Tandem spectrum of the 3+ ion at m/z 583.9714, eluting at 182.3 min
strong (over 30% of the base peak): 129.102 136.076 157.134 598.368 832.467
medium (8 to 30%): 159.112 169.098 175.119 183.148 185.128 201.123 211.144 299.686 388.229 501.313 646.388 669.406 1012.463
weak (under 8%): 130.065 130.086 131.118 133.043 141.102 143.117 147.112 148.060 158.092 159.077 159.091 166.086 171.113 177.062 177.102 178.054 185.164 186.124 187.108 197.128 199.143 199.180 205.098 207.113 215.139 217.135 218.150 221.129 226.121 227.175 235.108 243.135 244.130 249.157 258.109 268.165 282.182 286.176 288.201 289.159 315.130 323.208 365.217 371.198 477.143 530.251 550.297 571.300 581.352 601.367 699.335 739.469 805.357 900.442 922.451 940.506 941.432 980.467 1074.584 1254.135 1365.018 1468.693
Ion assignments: {"598.368": "y5", "136.076": "immonium Y", "157.134": "a2", "832.467": "y7", "388.229": "y3", "669.406": "y6", "299.686": "y5²⁺", "501.313": "y4", "183.148": "internal PI-CO", "175.119": "y1", "211.144": "internal PI", "185.128": "b2", "169.098": "internal AP", "215.139": "internal LT", "1074.584": "y9", "268.165": "b3-H2O", "286.176": "b3", "243.135": "internal EL", "805.357": "b7", "207.113": "internal YA-CO", "141.102": "internal AP-CO", "258.109": "internal QE", "371.198": "y3-NH3", "158.092": "y1-NH3", "289.159": "y2", "235.108": "internal YA", "530.251": "b5-H2O", "197.128": "internal LT-H2O", "282.182": "internal API"}
Possible identities:
  ALTMMQELYAPIVNR 99%
Precursor mass error: -1.7 ppm | Intensity explained: 62% | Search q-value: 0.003

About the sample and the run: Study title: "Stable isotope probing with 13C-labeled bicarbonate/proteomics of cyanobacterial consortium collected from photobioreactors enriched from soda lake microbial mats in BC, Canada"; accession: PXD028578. Species of origin: Phormidium sp. OSCR. Sample details: material: cell pellet; treatment: 13C-bicarbonate (2% 13C); setting: stirred photobioreactor, 16:8 h light:dark. Proteins were proteolysed with trypsin. Instrument used: Q Exactive. Fragmentation used: HCD.